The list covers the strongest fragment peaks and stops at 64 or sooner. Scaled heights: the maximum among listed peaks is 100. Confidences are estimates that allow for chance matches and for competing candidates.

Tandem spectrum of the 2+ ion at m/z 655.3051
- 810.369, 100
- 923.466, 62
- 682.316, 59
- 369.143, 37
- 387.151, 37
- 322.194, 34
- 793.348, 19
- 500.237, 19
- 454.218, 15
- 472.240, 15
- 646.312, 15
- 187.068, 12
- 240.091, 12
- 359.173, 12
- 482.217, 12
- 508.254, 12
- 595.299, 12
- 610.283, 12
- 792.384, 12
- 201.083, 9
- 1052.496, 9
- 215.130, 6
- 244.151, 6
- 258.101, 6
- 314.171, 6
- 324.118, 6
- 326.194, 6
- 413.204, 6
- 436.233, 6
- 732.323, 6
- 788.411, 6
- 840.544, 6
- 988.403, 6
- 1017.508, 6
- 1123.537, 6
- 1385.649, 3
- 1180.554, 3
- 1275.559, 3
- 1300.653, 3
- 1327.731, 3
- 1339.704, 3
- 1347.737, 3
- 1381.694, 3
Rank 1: EGAEIQSSADFR
Conf.: 99%
Alternatives: none
Formula: C54H84N16O22
Precursor error: +0.8 ppm
Bonds covered: 8 of 11
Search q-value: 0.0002
Precursor neutral mass: 1308.596 Da
Order taken from the database: A9-D10, F11-R12
Ion assignments:
- 810.369, 100 [y_7]
- 923.466, 62 [y_8]
- 682.316, 59 [y_6]
- 369.143, 37 [b_4-H2O]
- 387.151, 37 [b_4]
- 322.194, 34 [y_2]
- 793.348, 19 [y_7-NH3]
- 500.237, 19 [b_5]
- 454.218, 15 [?]
- 472.240, 15 [a_5]
- 646.312, 15 [prec-H2O^2]
- 187.068, 12 [?]
- 240.091, 12 [?]
- 359.173, 12 [?]
- 482.217, 12 [b_5-H2O]
- 508.254, 12 [y_4]
- 595.299, 12 [?]
- 610.283, 12 [b_6-H2O]
- 792.384, 12 [?]
- 201.083, 9 [?]
- 1052.496, 9 [y_9]
- 215.130, 6 [?]
- 244.151, 6 [?]
- 258.101, 6 [?]
- 314.171, 6 [int AEI]
- 324.118, 6 [?]
- 326.194, 6 [?]
- 413.204, 6 [?]
- 436.233, 6 [?]
- 732.323, 6 [?]
- 788.411, 6 [?]
- 840.544, 6 [?]
- 988.403, 6 [b_10]
- 1017.508, 6 [?]
- 1123.537, 6 [y_10]
- 1385.649, 3 [?]
- 1180.554, 3 [y_11]
- 1275.559, 3 [?]
- 1300.653, 3 [?]
- 1327.731, 3 [?]
- 1339.704, 3 [?]
- 1347.737, 3 [?]
- 1381.694, 3 [?]

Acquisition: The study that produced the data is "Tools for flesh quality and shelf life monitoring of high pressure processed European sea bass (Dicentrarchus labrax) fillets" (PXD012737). Sampled organism(s): Dicentrarchus labrax. Proteolytic enzyme: trypsin. What were the spectra measured on? TripleTOF 5600.